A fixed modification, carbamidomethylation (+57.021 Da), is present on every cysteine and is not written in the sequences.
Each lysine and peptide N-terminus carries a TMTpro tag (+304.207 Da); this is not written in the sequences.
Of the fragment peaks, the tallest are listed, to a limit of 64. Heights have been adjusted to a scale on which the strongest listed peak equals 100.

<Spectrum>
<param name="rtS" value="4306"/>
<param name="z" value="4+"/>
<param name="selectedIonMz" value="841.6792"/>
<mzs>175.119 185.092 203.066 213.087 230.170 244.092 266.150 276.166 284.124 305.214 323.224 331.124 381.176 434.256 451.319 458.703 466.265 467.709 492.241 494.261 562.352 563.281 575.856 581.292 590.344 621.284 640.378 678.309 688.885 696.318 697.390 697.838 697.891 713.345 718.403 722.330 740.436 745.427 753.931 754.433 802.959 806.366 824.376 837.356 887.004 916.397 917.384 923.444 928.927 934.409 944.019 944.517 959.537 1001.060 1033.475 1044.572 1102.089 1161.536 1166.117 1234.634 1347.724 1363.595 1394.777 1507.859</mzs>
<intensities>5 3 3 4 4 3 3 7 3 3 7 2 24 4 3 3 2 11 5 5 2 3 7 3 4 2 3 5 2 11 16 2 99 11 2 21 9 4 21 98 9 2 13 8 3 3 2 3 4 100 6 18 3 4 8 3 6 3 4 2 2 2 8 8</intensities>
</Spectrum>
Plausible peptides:
1. EGVQKEDIPPADLSDQVPDTESETR (99%)
PTMs: only the fixed ones
Elemental formula: C130[13C]14H233N33[15N]4O54
Theoretical neutral mass: 3362.6975 Da
Mass error: -2.9 ppm
Backbone bonds with an ion: 21 of 24
Annotated peaks:
| m/z | ion |
|---|---|
| 175.119 | y1 |
| 185.092 | int. PD-CO |
| 203.066 | int. SD |
| 213.087 | int. PD |
| 244.092 | int. DQ |
| 266.150 | int. PPA |
| 276.166 | y2 |
| 284.124 | int. PAD |
| 305.214 | intact tag |
| 331.124 | int. SDQ |
| 381.176 | int. PPAD |
| 434.256 | b1 |
| 458.703 | y8-H2O^2 |
| 467.709 | y8^2 |
| 492.241 | y4 |
| 494.261 | int. PPADL |
| 562.352 | a3 |
| 575.856 | b5^2 |
| 581.292 | int. PPADLS |
| 590.344 | b3 |
| 621.284 | y5 |
| 640.378 | b6^2 |
| 688.885 | b7-H2O^2 |
| 697.891 | b7^2 |
| 718.403 | b4 |
| 722.330 | y6 |
| 745.427 | b8-H2O^2 |
| 754.433 | b8^2 |
| 802.959 | b9^2 |
| 837.356 | y7 |
| 887.004 | b11^2 |
| 916.397 | y8-H2O |
| 917.384 | y8-NH3 |
| 928.927 | y17^2 |
| 934.409 | y8 |
| 944.517 | b12^2 |
| 1001.060 | b13^2 |
| 1033.475 | y9 |
| 1044.572 | b14^2 |
| 1102.089 | b15^2 |
| 1161.536 | y10 |
| 1166.117 | b16^2 |
| 1363.595 | y12 |
| 1394.777 | b7 |
| 1507.859 | b8 |

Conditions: Organism of origin: Homo sapiens. The digesting enzyme was trypsin. Instrument: Orbitrap Exploris 480, HCD.